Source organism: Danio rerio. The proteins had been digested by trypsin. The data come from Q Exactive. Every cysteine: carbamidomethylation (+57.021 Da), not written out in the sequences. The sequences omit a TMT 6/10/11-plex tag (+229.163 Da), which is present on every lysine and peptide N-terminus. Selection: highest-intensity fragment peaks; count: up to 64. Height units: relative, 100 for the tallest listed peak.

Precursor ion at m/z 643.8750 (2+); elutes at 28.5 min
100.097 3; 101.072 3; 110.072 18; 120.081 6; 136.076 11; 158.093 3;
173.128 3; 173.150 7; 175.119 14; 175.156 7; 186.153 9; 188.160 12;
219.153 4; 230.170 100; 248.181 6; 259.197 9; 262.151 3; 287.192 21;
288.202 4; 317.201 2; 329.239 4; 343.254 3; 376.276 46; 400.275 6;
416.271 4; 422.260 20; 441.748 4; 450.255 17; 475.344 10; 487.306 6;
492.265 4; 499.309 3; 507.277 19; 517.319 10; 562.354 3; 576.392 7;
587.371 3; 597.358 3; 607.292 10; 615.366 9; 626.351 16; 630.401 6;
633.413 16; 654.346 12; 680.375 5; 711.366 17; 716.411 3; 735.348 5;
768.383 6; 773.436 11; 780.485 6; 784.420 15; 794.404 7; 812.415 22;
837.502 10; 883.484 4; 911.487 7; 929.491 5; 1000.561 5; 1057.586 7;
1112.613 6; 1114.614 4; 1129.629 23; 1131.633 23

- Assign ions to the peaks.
  376.28 [y1 +K]; 475.34 [y2 +V]; 576.39 [y3 +T]; 633.41 [y4 +G]; 780.49 [y5 +F]; 837.50 [y6 +G]; 1000.56 [y7 +Y]; 287.19 [b1 +G]; 450.26 [b2 +Y]; 507.28 [b3 +G]; 654.35 [b4 +F]; 711.37 [b5 +G]; 812.42 [b6 +T]; 911.49 [b7 +V]; 794.40 [b6-H2O]; 259.20 [a1]; 422.26 [a2]; 626.35 [a4]; 784.42 [a6]; 883.48 [a7]; 120.08 [immonium F]; 136.08 [immonium Y]; 230.17 [whole tag]

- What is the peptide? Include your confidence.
  GYGFGTVK [99%]

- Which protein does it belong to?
  Non-selective voltage-gated ion channel VDAC3 (vdac3, B0R197), residues 56 to 63.

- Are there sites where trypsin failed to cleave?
  No, none.

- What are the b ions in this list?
  b1, b2, b3, b4, b5, b6 and b7.